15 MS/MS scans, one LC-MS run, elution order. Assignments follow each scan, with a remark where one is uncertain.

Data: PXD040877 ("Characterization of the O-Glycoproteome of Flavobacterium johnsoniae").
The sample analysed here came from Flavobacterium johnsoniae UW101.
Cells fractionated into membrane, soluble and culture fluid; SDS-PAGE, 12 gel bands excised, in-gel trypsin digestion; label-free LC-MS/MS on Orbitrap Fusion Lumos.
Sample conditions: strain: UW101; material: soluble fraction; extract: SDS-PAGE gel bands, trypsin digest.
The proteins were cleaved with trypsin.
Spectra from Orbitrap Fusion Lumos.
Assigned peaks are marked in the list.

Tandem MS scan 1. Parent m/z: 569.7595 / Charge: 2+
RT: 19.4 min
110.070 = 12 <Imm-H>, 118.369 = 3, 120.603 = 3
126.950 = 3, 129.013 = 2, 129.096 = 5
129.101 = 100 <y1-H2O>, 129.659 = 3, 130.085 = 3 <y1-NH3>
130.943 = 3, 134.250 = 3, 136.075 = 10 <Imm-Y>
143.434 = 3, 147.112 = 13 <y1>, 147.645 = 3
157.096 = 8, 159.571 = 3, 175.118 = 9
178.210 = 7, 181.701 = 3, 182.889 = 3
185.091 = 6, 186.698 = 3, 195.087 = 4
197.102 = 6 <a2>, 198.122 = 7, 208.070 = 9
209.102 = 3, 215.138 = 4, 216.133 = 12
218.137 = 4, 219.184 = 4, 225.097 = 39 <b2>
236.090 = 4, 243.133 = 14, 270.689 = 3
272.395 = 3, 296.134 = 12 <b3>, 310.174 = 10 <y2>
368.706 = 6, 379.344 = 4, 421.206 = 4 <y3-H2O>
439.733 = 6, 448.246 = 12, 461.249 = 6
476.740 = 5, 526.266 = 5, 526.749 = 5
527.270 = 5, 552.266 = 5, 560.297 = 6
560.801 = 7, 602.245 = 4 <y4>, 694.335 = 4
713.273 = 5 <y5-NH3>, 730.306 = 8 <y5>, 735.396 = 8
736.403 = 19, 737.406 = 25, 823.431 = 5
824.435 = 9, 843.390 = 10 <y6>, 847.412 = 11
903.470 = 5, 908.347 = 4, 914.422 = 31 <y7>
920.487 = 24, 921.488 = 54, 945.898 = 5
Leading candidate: SHAIQM[Dioxidation]EYK, highly likely, 90%

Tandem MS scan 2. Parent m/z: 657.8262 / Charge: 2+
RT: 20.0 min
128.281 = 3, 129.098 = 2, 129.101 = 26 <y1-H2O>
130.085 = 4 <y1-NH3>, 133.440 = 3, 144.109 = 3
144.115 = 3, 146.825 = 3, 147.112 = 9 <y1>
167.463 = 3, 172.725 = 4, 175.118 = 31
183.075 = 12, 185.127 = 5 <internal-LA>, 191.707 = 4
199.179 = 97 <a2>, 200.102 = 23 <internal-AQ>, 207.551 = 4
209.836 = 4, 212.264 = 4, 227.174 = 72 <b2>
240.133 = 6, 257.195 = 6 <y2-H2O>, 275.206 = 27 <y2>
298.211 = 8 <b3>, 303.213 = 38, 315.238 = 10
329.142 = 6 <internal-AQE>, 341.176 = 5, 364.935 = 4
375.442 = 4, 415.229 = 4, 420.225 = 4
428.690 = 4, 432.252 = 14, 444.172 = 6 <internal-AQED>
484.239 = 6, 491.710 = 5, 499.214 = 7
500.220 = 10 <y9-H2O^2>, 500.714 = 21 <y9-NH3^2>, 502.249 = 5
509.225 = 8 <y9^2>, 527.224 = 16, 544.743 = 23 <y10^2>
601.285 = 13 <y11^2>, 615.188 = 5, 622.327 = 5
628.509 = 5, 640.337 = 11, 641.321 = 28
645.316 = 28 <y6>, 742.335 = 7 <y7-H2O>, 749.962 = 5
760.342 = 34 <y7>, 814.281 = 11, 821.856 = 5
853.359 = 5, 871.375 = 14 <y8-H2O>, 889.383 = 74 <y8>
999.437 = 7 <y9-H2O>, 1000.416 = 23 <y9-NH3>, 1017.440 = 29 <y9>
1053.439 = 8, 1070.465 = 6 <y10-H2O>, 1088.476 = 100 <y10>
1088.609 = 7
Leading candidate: LLAQEDTDGD[Dehydrated]KK, less likely, 35% or LLAQEDTD[Dehydrated]GDKK, less likely, 35% or LLAQEDT[Dehydrated]DGDKK, less likely, 20%
Localization is not certain.

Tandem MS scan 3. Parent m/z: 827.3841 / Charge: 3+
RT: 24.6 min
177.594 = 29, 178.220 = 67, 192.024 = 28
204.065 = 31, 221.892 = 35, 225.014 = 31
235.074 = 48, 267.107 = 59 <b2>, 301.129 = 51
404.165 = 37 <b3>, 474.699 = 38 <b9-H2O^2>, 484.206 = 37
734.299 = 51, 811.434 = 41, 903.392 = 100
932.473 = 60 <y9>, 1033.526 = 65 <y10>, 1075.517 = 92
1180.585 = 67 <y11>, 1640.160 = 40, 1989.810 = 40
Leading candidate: EHHTIGM[Oxidation]GSYAVFTGTDGNVNKK as its M+1 isotope, about even, 60% or another sequence or form, about even, 40%

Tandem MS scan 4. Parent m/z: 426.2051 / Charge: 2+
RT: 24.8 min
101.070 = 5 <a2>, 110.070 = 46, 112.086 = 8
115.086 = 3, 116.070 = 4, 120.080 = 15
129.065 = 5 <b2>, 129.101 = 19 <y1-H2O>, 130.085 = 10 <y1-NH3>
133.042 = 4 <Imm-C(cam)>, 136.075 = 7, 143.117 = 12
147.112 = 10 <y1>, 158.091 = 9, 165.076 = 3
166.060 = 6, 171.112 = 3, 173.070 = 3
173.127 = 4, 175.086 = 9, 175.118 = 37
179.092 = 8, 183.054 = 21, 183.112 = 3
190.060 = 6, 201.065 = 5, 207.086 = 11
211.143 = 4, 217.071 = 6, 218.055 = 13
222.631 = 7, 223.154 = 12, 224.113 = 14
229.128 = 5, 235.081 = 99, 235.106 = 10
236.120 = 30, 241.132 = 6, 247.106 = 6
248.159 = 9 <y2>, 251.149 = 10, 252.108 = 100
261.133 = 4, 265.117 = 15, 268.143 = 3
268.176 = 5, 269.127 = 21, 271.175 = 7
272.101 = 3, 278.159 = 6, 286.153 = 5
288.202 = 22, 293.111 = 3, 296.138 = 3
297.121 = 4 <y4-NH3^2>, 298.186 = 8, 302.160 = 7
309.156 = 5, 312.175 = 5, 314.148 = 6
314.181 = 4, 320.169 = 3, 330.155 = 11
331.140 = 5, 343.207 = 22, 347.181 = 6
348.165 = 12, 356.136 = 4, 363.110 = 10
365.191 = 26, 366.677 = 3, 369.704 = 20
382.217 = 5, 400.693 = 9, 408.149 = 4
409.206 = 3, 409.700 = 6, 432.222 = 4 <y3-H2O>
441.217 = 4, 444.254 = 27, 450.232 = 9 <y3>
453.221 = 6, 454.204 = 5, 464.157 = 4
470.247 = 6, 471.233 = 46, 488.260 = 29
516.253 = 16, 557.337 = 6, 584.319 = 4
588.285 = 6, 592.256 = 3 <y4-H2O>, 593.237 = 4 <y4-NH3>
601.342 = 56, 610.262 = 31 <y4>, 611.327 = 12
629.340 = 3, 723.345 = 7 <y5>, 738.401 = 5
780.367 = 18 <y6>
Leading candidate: AGLC[Carbamidomethyl]W[Oxidation]TK, about even, 40% or another sequence or form, about even, 60%

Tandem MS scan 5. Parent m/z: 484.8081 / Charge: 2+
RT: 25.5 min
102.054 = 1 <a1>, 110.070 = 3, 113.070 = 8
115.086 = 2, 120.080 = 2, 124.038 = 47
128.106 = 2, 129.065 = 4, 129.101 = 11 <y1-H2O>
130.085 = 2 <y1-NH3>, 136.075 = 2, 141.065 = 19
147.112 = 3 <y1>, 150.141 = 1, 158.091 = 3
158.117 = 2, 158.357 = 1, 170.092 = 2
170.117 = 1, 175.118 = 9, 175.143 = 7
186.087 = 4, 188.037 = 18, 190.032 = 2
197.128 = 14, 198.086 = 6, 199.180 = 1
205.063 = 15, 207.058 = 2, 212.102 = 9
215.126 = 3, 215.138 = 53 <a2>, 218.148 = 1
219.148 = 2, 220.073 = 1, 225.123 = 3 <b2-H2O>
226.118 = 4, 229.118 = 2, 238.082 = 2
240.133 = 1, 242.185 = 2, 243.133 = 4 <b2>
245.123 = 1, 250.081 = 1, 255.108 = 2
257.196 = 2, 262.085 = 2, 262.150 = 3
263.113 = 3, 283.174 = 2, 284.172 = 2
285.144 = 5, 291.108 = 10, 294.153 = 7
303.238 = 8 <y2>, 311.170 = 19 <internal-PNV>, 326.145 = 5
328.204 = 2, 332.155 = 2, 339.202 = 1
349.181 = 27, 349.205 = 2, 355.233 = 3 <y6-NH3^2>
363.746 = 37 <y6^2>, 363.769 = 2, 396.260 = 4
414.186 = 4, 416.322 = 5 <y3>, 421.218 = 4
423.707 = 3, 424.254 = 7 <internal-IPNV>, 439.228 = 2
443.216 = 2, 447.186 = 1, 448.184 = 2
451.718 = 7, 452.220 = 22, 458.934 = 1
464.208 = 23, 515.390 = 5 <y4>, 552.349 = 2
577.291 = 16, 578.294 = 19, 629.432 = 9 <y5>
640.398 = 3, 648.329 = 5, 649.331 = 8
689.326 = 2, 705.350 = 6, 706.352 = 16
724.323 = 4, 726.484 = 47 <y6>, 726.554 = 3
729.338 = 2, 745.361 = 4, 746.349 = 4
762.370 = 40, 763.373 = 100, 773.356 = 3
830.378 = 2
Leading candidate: EIPNVIK[Dimethyl]K, highly likely, 85% or another sequence or form, less likely, 15%

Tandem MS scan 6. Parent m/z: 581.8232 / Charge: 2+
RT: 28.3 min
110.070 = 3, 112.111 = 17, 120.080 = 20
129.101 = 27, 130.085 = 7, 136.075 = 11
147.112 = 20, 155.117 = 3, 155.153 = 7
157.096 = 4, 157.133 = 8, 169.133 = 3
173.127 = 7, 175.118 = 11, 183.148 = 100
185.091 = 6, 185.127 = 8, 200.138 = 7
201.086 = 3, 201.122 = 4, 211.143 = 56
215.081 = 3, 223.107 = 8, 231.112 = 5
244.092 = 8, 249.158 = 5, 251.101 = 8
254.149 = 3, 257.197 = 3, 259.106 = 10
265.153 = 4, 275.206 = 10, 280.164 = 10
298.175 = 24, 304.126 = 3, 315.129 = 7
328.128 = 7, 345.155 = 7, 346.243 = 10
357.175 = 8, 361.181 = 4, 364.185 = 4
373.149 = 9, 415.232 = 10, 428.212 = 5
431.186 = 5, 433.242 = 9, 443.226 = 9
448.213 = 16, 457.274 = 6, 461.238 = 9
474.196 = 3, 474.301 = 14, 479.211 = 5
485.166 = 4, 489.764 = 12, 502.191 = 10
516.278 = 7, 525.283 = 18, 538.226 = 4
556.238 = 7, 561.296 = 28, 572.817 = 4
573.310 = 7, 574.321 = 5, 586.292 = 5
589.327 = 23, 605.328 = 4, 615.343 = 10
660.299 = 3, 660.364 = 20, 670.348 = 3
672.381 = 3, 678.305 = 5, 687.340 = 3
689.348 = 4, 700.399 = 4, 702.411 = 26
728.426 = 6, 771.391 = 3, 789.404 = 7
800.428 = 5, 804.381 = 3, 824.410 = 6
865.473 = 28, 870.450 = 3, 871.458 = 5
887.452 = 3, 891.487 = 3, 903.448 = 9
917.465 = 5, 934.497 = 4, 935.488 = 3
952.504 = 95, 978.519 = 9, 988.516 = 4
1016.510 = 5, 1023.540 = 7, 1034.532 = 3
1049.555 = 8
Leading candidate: none found

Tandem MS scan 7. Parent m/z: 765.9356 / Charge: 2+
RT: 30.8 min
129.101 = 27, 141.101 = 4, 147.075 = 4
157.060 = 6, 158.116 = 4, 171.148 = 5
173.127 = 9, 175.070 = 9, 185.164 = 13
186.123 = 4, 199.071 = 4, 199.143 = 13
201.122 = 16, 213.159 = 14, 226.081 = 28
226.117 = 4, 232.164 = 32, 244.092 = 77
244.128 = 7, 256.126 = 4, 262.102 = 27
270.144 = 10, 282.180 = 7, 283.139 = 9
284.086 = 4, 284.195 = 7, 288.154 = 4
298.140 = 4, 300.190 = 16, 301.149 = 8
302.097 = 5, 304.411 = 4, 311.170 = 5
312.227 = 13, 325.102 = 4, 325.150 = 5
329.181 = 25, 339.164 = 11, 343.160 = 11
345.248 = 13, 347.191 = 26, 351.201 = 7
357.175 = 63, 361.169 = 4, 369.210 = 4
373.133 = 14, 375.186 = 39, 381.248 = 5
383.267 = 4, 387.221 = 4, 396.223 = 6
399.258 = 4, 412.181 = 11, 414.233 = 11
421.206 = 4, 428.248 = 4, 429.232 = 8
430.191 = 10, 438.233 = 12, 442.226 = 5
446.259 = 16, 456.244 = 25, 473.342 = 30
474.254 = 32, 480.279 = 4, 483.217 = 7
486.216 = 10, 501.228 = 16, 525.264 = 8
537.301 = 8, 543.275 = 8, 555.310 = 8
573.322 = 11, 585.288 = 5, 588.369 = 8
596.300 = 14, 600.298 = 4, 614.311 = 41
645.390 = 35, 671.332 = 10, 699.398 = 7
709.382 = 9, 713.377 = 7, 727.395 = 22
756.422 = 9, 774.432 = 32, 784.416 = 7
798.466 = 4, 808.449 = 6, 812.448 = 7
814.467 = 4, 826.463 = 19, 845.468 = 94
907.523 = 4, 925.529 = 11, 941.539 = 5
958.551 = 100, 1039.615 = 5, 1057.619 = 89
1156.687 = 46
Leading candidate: no confident match

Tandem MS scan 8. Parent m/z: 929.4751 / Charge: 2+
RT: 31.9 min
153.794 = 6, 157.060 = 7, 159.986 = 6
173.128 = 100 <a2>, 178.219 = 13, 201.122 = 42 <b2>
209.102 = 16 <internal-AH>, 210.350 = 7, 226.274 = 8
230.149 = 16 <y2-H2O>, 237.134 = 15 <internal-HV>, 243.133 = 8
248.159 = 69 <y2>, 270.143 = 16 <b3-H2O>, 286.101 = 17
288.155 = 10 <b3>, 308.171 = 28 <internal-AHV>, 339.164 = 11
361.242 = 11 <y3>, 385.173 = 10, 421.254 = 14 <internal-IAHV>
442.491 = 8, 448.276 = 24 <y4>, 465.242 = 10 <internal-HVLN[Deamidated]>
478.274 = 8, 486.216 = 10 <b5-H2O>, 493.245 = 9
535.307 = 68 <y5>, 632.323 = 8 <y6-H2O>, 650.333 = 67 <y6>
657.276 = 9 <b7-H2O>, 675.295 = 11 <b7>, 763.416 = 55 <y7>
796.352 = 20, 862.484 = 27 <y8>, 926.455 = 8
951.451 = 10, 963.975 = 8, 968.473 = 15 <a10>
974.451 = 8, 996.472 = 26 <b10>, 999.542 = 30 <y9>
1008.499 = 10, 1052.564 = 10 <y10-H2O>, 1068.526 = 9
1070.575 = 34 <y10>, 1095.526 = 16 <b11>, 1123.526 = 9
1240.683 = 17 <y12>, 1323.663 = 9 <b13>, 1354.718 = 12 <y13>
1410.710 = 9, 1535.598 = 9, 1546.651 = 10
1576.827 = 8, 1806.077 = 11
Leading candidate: SLSSENGIAHVLN[Deamidated]SSLTK, almost certain, 99%

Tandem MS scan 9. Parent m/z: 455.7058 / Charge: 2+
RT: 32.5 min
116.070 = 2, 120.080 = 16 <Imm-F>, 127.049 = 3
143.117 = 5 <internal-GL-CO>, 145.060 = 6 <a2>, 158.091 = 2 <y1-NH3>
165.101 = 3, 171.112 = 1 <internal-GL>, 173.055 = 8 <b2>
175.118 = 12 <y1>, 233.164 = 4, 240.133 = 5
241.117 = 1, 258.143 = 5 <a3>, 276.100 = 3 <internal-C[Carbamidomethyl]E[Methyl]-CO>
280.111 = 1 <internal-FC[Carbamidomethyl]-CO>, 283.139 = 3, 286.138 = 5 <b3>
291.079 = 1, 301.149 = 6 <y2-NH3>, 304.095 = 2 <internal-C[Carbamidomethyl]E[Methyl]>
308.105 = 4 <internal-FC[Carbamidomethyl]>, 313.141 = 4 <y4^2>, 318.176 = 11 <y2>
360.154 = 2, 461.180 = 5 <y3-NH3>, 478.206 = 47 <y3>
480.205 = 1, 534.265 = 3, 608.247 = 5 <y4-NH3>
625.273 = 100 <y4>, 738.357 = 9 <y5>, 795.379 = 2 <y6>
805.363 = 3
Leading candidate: DGLFC[Carbamidomethyl]E[Methyl]R, highly likely, 90%

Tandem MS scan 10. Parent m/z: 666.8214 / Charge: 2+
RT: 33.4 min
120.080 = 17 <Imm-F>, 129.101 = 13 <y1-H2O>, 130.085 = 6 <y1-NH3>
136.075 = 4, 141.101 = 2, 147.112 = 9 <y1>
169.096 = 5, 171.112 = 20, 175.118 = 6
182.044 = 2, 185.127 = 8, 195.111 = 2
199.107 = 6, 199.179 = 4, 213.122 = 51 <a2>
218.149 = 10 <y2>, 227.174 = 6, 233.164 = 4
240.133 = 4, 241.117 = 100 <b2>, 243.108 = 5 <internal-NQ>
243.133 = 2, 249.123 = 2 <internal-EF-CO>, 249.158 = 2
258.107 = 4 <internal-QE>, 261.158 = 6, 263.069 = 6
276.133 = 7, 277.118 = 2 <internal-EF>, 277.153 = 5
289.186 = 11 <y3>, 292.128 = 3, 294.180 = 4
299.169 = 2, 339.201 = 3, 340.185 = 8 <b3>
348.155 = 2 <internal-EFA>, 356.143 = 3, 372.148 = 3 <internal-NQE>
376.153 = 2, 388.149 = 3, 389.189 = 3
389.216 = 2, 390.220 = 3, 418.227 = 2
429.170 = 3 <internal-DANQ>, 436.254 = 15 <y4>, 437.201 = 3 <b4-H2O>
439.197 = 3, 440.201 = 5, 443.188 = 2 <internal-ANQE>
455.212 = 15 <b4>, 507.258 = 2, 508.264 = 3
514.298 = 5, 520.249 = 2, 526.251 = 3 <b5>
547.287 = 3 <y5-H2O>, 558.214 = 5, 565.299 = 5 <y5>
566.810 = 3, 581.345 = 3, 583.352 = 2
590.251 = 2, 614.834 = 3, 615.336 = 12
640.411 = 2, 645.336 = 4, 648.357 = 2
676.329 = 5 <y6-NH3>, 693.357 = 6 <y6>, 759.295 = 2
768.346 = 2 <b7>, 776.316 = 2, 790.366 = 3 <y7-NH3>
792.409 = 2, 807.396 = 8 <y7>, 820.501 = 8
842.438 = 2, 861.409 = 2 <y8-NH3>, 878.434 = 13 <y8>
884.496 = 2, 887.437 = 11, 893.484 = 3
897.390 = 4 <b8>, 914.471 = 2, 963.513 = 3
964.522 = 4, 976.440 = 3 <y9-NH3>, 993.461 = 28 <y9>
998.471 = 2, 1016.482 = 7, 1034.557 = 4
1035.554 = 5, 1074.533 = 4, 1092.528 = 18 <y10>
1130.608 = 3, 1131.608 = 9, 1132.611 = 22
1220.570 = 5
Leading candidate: [Delta:H(2)C(2)]-VDVDANQEFAAK, highly likely, 85% or another sequence or form, less likely, 15%

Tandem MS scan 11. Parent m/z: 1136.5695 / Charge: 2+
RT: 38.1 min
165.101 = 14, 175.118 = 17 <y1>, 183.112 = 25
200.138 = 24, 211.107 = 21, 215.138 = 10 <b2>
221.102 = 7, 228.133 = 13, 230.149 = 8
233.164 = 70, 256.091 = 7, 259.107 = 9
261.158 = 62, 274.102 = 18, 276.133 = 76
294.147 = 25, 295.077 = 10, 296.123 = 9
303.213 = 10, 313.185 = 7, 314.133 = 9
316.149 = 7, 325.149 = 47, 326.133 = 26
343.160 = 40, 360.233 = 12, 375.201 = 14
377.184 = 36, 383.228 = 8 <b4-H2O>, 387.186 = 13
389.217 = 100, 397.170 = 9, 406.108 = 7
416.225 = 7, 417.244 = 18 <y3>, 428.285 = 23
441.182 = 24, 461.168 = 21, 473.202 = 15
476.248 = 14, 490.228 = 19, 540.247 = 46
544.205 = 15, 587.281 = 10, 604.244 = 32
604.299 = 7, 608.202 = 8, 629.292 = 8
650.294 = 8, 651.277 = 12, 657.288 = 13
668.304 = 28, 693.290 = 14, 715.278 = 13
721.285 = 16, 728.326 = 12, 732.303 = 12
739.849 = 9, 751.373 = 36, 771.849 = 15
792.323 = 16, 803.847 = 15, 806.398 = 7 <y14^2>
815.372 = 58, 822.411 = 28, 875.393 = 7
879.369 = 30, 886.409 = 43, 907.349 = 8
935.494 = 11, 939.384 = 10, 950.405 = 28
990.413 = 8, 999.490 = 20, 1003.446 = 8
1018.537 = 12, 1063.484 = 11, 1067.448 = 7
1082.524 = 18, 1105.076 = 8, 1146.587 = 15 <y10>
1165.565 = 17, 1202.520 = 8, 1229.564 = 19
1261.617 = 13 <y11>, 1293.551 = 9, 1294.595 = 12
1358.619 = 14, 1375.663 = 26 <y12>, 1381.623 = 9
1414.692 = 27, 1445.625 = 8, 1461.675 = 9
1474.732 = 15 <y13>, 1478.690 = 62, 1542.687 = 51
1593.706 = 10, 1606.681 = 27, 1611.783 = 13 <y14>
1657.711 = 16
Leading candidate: TIVSLM[Oxidation]HVNN[Deamidated]ETGTILDLER, about even, 60% or another sequence or form, about even, 40%

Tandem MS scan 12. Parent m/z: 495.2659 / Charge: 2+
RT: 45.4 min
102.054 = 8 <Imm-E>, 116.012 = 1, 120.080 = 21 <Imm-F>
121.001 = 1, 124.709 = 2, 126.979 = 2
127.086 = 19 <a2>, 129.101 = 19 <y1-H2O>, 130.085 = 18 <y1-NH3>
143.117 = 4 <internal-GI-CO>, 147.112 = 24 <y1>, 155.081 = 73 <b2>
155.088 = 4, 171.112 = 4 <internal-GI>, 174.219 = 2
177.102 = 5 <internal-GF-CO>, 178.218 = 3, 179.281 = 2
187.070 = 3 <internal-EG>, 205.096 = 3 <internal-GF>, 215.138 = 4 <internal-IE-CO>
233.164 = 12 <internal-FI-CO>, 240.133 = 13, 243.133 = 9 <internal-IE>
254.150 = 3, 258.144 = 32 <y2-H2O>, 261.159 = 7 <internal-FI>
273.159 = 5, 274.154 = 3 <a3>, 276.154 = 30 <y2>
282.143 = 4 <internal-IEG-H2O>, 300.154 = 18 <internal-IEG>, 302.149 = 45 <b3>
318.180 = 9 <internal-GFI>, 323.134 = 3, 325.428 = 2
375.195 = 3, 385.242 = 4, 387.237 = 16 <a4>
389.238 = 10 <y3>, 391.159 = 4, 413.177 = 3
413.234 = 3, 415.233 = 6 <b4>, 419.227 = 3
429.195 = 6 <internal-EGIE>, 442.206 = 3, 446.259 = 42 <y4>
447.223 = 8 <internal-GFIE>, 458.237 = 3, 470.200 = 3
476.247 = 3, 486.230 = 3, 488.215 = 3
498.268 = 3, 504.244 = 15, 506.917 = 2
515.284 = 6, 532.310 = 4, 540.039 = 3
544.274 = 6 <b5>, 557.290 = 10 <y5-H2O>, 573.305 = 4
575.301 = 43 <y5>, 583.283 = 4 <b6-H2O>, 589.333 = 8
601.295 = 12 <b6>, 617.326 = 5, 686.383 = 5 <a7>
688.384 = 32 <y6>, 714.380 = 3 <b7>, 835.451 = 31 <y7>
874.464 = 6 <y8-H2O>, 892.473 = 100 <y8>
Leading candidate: PGFIEGIEK, almost certain, 99%

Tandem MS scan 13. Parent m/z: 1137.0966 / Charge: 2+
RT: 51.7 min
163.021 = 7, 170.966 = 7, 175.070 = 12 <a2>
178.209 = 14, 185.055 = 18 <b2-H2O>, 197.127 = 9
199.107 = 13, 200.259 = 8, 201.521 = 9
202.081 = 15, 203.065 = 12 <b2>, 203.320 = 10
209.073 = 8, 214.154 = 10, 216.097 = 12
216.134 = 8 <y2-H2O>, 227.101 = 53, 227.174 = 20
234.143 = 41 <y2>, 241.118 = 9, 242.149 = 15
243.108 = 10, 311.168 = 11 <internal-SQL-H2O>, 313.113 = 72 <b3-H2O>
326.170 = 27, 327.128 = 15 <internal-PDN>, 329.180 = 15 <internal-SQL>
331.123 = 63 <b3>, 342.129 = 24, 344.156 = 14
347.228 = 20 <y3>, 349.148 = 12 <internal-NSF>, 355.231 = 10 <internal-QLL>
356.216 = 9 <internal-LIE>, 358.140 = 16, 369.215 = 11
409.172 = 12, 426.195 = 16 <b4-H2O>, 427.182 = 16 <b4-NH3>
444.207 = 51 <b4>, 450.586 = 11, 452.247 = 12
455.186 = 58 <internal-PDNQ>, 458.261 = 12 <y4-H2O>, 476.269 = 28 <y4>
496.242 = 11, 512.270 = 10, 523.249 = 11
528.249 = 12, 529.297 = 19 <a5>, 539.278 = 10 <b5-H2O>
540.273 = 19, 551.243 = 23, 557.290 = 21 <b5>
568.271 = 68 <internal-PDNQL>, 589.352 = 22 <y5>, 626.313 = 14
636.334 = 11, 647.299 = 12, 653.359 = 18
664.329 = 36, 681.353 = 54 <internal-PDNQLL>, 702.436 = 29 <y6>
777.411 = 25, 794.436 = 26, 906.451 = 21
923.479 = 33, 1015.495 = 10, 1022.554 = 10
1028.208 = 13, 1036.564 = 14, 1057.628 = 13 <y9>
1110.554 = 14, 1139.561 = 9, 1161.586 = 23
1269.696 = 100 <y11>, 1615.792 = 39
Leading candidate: N[Deamidated]SQLLNSFVPDNQLLIEISK, more likely than not, 75% or NSQ[Deamidated]LLNSFVPDNQLLIEISK, less likely, 25%
Localization is not certain.

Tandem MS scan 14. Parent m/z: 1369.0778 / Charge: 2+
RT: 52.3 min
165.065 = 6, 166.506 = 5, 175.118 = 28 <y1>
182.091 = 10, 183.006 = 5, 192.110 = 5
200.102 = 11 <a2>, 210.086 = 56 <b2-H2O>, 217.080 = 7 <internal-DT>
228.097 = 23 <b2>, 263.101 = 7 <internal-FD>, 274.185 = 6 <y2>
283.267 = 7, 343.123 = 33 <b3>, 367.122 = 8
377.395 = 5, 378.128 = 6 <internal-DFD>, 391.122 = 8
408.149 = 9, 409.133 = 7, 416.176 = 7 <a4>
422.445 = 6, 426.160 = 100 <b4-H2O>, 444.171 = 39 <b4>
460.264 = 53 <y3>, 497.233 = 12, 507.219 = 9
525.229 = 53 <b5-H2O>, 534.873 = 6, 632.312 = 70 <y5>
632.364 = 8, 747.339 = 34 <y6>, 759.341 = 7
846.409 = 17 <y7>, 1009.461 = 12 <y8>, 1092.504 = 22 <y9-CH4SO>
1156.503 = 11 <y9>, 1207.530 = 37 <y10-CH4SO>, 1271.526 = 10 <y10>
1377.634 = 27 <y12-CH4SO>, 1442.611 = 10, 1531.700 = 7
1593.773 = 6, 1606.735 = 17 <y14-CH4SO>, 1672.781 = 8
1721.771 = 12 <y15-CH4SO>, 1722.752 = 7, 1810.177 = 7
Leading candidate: [Acetyl]-NADTVFDFDTQGIDM[Oxidation]YVDGDWVR, highly likely, 90%

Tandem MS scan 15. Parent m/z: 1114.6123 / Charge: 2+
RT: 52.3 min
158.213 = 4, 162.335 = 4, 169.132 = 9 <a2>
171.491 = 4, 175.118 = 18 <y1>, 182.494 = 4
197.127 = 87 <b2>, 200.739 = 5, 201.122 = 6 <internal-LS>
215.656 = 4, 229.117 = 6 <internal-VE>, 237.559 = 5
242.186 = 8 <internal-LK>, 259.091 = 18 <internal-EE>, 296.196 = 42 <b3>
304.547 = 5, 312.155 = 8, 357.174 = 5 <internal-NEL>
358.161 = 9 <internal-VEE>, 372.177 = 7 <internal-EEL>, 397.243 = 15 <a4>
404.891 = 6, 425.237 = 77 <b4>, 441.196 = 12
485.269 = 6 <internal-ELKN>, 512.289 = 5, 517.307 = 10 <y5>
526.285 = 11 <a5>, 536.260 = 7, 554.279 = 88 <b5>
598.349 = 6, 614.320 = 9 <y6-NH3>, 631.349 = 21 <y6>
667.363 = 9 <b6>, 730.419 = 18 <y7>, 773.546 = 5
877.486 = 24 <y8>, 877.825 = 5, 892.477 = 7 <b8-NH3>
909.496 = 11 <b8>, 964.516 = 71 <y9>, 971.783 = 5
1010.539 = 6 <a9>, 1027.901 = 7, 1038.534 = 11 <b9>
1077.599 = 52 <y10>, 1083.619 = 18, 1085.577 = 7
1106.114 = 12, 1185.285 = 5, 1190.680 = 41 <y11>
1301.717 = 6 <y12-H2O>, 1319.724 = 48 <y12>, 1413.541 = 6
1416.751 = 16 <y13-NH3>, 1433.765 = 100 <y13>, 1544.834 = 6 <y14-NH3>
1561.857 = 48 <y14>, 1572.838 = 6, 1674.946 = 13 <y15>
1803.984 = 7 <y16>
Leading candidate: [Delta:H(2)C(2)]-IGVEELKNELLSFVNTGALR, highly likely, 90%